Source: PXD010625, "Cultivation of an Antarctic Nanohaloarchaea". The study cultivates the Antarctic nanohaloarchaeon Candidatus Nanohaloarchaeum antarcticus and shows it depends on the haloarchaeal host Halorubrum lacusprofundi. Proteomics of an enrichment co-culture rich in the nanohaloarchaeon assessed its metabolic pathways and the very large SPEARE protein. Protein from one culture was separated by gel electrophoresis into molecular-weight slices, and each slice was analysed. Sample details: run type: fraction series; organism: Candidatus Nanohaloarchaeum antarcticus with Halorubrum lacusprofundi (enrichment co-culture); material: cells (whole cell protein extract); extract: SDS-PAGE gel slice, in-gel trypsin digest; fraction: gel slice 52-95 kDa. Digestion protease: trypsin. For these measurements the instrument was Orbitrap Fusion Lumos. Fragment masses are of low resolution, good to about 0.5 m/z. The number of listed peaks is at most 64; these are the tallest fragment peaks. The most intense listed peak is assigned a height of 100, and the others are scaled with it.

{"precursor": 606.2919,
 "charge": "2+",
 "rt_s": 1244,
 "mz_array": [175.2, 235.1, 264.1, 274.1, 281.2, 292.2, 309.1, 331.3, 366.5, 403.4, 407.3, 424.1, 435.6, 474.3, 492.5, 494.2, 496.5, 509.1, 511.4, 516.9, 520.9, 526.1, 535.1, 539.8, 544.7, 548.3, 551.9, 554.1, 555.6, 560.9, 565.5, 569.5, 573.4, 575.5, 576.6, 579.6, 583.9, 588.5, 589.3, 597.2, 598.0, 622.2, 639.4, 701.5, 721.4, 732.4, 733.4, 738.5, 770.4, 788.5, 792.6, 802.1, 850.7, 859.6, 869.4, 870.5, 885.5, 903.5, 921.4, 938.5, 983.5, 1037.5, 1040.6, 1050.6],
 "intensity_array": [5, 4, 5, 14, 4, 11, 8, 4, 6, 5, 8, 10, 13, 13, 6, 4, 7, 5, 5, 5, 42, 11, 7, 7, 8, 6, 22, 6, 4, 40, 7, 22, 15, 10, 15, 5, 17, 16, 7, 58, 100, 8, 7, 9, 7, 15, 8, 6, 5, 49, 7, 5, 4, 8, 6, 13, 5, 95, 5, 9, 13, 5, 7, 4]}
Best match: (cam)-NHDSQVAEVR (prob. 80%)
Measured neutral mass: 1210.569 Da
Peak labels: y(8) 903.5, precursor-H2O(2+) 597.2, y(7) 788.5, y(9)(2+) 520.9, y(5) 573.4, y(2) 274.1, y(4) 474.3, b(2)-NH3 292.2, b(3) 424.1, y(6) 701.5, b(8) 938.5, b(5)-NH3 622.2, b(2) 309.1, b(3)-NH3 407.3, y(9) 1040.6, b(5) 639.4, b(6) 738.5, y(1) 175.2, b(8)-NH3 921.4, b(9) 1037.5, y(8)-H2O 885.5, y(7)-H2O 770.4, b(4)-NH3 494.2, a(2) 281.2